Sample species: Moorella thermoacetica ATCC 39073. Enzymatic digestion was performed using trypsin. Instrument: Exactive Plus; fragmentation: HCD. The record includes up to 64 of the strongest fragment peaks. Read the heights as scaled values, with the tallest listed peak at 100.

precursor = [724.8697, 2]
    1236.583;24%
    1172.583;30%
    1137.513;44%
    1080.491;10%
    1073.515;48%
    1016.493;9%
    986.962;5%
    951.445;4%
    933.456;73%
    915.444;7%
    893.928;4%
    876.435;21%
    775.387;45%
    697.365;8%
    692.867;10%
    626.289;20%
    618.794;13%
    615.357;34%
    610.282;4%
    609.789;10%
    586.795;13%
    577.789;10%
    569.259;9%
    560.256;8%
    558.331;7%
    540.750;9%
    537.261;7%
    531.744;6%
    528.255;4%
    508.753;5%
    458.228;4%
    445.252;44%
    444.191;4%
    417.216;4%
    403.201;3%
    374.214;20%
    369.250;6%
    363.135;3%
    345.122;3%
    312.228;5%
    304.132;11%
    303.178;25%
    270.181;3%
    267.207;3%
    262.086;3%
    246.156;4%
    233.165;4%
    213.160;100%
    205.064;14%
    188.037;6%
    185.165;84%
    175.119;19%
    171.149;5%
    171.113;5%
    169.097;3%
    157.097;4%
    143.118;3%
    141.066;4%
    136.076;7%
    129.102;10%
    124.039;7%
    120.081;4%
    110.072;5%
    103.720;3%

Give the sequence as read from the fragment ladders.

Precursor record: m/z 724.8697 | charge 2+ | neutral mass 1447.725 Da.

y ladder, starting at 19.018 for water plus a proton, read from the C-terminus:
y1 175.119: +156.101 = R
y2 246.156: +71.037 = A
y3 303.178: +57.022 = G
y4 374.214: +71.036 = A
y5 445.252: +71.038 = A
y6 558.331: +113.079 = L/I
y7 615.357: +57.026 = G
y8 775.387: +160.030 = C(+57.02)
y9 876.435: +101.048 = T
y10 933.456: +57.021 = G
y11 1080.491: +147.035 = M(+15.99)
y12 1137.513: +57.022 = G
y13 1236.583: +99.070 = V
From the last y ion to the intact peptide (MH+): 212.15 = a gap that may be L/I + V (this step gives no order)

b series, N-terminal residue first, counted from a proton (1.007):
b2 213.160: +212.153 = a gap that may be L/I + V (this step gives no order)
b3 312.228: +99.068 = V
b4 369.250: +57.022 = G

Reading, N- to C-terminus: [gap 212.153]VGM[+15.9949]GTC[+57.0215]GLAAGAR (unresolved stretches are given as masses). Read L as L or I.

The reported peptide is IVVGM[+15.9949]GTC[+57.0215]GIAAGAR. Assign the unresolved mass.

212.153 Da is IV, whose residues add up to 212.152.
Total: 1447.728 Da calculated, 1447.725 Da from the precursor.

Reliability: very strong
Marked peaks: internal-VG-CO = 129.102; internal-GI-CO = 143.118; internal-VG = 157.097; internal-GI = 171.113; y1 = 175.119; a2 = 185.165; internal-GM[+15.9949] = 205.064; b2 = 213.160; y2 = 246.156; internal-TC[+57.0215] = 262.086; y3 = 303.178; internal-VGM[+15.9949] = 304.132; b3 = 312.228; internal-GM[+15.9949]GT = 363.135; b4 = 369.250; y4 = 374.214; internal-VVGM[+15.9949] = 403.201; y5 = 445.252; y10-H2O²⁺ = 458.228; y11-CH4SO²⁺ = 508.753; y11-H2O²⁺ = 531.744; y12-CH4SO²⁺ = 537.261; y11²⁺ = 540.750; y6 = 558.331; y12-H2O²⁺ = 560.256; y12²⁺ = 569.259; y13-CH4SO²⁺ = 586.795; y13-H2O²⁺ = 609.789; y13-NH3²⁺ = 610.282; y7 = 615.357; y13²⁺ = 618.794; precursor-CH4SO²⁺ = 692.867; y8 = 775.387; y9 = 876.435; y10-H2O = 915.444; y10 = 933.456; y11-CH4SO = 1016.493; y12-CH4SO = 1073.515; y11 = 1080.491; y12 = 1137.513; y13-CH4SO = 1172.583; y13 = 1236.583